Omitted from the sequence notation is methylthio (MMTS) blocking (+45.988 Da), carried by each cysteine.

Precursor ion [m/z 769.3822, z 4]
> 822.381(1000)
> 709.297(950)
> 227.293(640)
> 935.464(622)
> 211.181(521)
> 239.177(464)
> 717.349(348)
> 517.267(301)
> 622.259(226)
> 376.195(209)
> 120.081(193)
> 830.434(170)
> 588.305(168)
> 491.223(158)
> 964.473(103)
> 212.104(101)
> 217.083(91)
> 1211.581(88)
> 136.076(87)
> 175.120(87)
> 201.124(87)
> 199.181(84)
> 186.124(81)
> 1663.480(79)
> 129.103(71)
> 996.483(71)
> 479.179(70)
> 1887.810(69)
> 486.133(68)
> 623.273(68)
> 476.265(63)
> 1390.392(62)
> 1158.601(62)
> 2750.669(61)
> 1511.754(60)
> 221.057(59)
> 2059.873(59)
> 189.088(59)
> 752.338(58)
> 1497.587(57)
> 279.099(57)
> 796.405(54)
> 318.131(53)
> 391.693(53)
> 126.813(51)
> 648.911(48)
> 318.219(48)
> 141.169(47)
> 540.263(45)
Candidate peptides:
1) (+26.02)-VLYDAEISQIHQSVTDTNVILSMDNSR [90%]
Mods: an acetaldehyde adduct on the N-terminus; Source protein: Keratin, type II cytoskeletal 2 epidermal (KRT2, P35908); Residues: 315-341; Measured neutral mass: 3073.500 Da
Ion assignments: Imm-Y = 136.076, y(1) = 175.120, internal TD-CO = 189.088, internal IS = 201.124, a(2) = 211.181, internal TD = 217.083, b(2) = 239.177, internal YD = 279.099, internal TDT = 318.131, y(3) = 376.195, internal YDAE = 479.179, y(4) = 491.223, b(4) = 517.267, b(5) = 588.305, y(5) = 622.259, y(6) = 709.297, b(6) = 717.349, b(14)-H2O++ = 796.405, y(7) = 822.381, b(7) = 830.434, y(8) = 935.464, b(10) = 1158.601

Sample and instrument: Derived from Arabidopsis thaliana. The sample: strain: Col-0; material: seedlings, 7-day-old; extract: streptavidin pull-down of biotinylated proteins, on-bead trypsin digest. The digesting enzyme was trypsin. Fragmentation was carried out by HCD, with Orbitrap Exploris 480 as the instrument.